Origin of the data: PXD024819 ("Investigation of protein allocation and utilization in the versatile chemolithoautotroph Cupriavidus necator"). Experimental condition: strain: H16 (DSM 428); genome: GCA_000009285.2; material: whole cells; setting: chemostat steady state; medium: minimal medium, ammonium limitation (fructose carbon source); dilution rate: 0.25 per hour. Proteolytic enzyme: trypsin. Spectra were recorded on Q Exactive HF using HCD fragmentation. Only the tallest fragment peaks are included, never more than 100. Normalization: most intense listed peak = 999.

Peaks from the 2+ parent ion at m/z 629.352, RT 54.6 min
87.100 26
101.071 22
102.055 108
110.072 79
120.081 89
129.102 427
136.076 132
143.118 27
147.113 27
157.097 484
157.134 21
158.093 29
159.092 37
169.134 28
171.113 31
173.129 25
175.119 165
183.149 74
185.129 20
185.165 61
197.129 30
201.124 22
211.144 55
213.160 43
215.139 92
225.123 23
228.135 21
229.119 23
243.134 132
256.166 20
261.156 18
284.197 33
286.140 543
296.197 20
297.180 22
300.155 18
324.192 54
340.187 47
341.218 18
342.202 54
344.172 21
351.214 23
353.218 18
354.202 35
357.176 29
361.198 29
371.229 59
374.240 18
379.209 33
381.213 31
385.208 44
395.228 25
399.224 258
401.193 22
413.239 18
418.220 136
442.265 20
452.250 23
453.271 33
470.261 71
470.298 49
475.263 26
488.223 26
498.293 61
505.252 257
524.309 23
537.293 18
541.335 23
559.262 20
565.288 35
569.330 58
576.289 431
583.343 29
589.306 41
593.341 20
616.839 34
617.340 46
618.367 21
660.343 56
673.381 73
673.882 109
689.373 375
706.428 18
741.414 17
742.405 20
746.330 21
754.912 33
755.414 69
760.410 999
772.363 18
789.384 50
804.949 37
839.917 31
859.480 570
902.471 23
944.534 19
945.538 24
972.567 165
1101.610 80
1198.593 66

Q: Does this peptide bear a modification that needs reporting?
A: None to report.

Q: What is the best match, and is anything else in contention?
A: GVELVALASGWR
Conf.: 99%

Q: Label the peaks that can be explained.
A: 760.410 -> y7+ | 859.480 -> y8+ | 286.140 -> b3+ | 157.097 -> b2+ | 576.289 -> y5+ | 129.102 -> a2+ | 689.373 -> y6+ | 399.224 -> b4+ | 505.252 -> y4+ | 972.567 -> y9+ | 175.119 -> y1+ | 418.220 -> y3+ | 243.134 -> internal EL | 102.055 -> immonium E | 215.139 -> internal EL-CO | 1101.610 -> y10+ | 185.165 -> internal LV-CO | 498.293 -> b5+ | 371.229 -> a4+ | 569.330 -> b6+ | 324.192 -> internal VEL-H2O | 342.202 -> internal VEL | 470.298 -> a5+ | 213.160 -> internal LV | 159.092 -> immonium W | 284.197 -> internal LVA | 171.113 -> internal VA | 381.213 -> b4-H2O+ | 158.093 -> y1-NH3+ | 361.198 -> y2+ | 143.118 -> internal VA-CO | 488.223 -> y4-NH3+ | 541.335 -> a6+ | 225.123 -> internal EL-H2O | 229.119 -> internal VE | 201.124 -> internal VE-CO | 401.193 -> y3-NH3+ | 344.172 -> y2-NH3+ | 157.134 -> internal AL-CO | 559.262 -> y5-NH3+ | 742.405 -> y7-H2O+ | 185.129 -> internal AL | 256.166 -> internal ALA | 413.239 -> internal ELVA

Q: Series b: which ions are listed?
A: b2, b3, b4, b5 and b6.

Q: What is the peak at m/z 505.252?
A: The ion y4+ accounts for m/z 505.252: the last 4 residues (SGWR), charge 1+.